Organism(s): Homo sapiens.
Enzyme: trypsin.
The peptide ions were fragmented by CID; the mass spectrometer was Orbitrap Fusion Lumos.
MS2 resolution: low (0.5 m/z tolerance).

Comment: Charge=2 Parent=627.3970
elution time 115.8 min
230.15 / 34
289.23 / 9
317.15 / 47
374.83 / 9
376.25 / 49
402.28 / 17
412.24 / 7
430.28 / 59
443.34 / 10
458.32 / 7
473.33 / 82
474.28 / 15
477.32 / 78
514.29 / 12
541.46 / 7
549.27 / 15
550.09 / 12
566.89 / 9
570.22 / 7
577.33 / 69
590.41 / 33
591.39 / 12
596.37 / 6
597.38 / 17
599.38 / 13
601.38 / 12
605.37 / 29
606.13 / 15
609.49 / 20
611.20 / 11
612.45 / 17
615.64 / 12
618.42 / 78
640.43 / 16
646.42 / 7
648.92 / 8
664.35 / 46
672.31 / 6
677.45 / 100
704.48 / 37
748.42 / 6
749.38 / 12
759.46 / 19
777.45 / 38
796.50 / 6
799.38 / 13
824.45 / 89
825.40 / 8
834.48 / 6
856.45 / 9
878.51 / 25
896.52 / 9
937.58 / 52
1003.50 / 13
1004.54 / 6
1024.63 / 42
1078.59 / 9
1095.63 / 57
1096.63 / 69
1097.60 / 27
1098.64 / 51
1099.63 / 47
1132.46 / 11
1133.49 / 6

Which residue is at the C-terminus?
Lysine (K)

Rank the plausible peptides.
[TMT6plex]-SLFSITK[TMT6plex], almost certain

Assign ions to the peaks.
677.45 [y4], 824.45 [y5], 618.42 [p-H2O(2+)], 477.32 [y2], 577.33 [b3], 430.28 [b2], 937.58 [y6], 376.25 [y1], 317.15 [b1], 664.35 [b4], 777.45 [b5], 590.41 [y3], 878.51 [b6], 759.46 [b5-H2O], 402.28 [a2], 549.27 [a3], 591.39 [y3 M+1], 289.23 [a1], 825.40 [y5 M+1], 412.24 [b2-H2O], 646.42 [b4-H2O]